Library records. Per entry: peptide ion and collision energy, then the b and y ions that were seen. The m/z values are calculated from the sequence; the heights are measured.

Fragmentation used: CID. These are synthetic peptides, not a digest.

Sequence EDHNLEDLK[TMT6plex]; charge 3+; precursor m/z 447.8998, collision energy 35
(245.077,12) "b(2)"
(248.593,21) "b(4)^2+"
(302.697,10) "y(3)^2+"
(305.135,1) "b(5)^2+"
(367.218,4) "y(4)^2+"
(369.656,20) "b(6)^2+"
(376.276,100) "y(1)"
(382.136,6) "b(3)"
(423.760,9) "y(5)^2+"
(427.170,26) "b(7)^2+"
(483.712,31) "b(8)^2+"
(489.360,25) "y(2)"
(496.179,2) "b(4)"
(549.311,3) "y(7)^2+"
(604.387,19) "y(3)"
(606.825,4) "y(8)^2+"
(609.263,4) "b(5)"
(738.305,10) "b(6)"
(853.332,10) "b(7)"

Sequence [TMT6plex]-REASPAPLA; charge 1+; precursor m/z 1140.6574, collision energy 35
(386.271,13) "b(1)"
(468.282,8) "y(5)"
(515.314,13) "b(2)"
(555.314,1) "y(6)"
(586.351,10) "b(3)"
(626.351,4) "y(7)"
(673.383,55) "b(4)"
(755.393,1) "y(8)"
(770.436,9) "b(5)"
(841.473,31) "b(6)"
(938.526,6) "b(7)"
(1051.610,100) "b(8)"

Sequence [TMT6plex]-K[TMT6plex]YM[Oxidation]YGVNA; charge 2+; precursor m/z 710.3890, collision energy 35
(303.166,1) "y(3)"
(523.251,4) "y(5)"
(530.799,6) "b(4)^2+"
(559.309,22) "b(5)^2+"
(587.428,13) "b(1)"
(608.844,44) "b(6)^2+"
(665.865,100) "b(7)^2+"
(670.286,25) "y(6)"
(750.491,5) "b(2)"
(833.350,5) "y(7)"
(897.527,6) "b(3)"
(1060.590,3) "b(4)"
(1117.612,2) "b(5)"
(1216.680,6) "b(6)"

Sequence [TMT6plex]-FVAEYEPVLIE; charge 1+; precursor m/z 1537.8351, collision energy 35
(476.307,7) "b(2)"
(547.344,6) "b(3)"
(676.387,25) "b(4)"
(839.450,25) "b(5)"
(968.493,100) "b(6)"
(1065.545,13) "b(7)"
(1164.614,40) "b(8)"
(1277.698,73) "b(9)"
(1390.782,69) "b(10)"